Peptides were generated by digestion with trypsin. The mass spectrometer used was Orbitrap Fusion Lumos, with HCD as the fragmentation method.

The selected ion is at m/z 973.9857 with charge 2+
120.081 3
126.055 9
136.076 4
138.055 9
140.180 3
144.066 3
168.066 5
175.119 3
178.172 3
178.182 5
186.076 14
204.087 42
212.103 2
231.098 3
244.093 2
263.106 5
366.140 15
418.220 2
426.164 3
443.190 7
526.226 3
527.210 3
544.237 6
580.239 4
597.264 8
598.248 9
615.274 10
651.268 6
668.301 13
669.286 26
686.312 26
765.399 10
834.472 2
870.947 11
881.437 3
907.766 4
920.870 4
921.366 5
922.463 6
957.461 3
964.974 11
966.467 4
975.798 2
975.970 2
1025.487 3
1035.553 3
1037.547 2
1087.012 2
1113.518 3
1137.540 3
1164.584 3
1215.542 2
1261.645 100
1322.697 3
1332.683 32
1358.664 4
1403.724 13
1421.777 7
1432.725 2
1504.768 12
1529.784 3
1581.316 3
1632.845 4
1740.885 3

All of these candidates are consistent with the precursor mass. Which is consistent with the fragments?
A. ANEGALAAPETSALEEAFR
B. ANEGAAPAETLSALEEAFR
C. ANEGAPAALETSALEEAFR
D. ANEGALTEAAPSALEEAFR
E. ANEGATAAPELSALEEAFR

E

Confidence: 0.99
Assignments: immonium F (120.081) | y1 (175.119) | int(NE) (244.093) | b5-17 (426.164) | b5 (443.190) | b6-18 (526.226) | b6-17 (527.210) | b6 (544.237) | b7-18 (597.264) | b7-17 (598.248) | b7 (615.274) | b8-18 (668.301) | b8-17 (669.286) | b8 (686.312) | y17^2 (881.437) | y8 (922.463) | p-18^2 (964.974) | b11 (1025.487) | y9 (1035.553) | y10 (1164.584) | y11 (1261.645) | y12 (1332.683) | y13 (1403.724) | y14 (1504.768)